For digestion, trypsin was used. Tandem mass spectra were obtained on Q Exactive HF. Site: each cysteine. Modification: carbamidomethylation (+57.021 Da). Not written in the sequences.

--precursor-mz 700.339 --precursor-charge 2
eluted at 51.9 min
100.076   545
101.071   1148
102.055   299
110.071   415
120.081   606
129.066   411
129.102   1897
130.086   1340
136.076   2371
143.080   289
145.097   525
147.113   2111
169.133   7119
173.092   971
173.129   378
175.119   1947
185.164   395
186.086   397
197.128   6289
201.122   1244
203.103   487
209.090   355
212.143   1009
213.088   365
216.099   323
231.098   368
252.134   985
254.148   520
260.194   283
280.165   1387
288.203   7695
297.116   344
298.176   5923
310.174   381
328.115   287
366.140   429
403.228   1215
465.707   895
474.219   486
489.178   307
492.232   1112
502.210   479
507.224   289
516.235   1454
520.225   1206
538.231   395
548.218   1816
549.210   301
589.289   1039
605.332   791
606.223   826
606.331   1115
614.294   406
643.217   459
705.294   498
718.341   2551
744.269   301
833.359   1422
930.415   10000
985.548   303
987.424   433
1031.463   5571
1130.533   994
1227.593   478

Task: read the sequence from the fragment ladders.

The 2+ precursor at m/z 700.339 corresponds to a neutral mass of 1398.663 Da.

Starting from water plus a proton (19.018), the y series reads from the C-terminus:
y1 175.119: +156.101 = R
y2 288.203: +113.084 = L/I
y3 403.228: +115.025 = D
y? 589.289: +186.061 = a gap that could be W, or A + D, or E + G
y? 718.341: +129.052 = E
y? 833.359: +115.018 = D
y? 930.415: +97.056 = P
y? 1031.463: +101.048 = T
y? 1130.533: +99.070 = V
y? 1227.593: +97.060 = P
From the end of the y ladder to the whole peptide (MH+): 172.08 = a gap that could be A + T

Sequence with mass gaps: (172.08 Da)PVTPDE(186.061 Da)DLR. Leu and Ile weigh the same, so both are written L.

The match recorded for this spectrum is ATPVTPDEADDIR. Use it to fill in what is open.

AT accounts for the 172.08 gap (calc. 172.085).
AD accounts for the 186.061 gap (calc. 186.064).
Calculated mass 1398.663 Da; observed 1398.663 Da.

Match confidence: 99%
Assignments:
E immonium 102.055
a2 145.097
internal PV-CO 169.133
b2 173.092
internal VT-CO 173.129
y1 175.119
internal PV 197.128
internal VT 201.122
internal PD 213.088
b3-H2O 252.134
internal TPV-H2O 280.165
y2 288.203
internal TPV 298.176
y3 403.228
y8²⁺ 465.707
y9-H2O²⁺ 507.224
y9²⁺ 516.235
y5 589.289
y11²⁺ 614.294
internal PDEADD 643.217
y6 718.341
y7 833.359
y8 930.415
y9 1031.463
y10 1130.533
y11 1227.593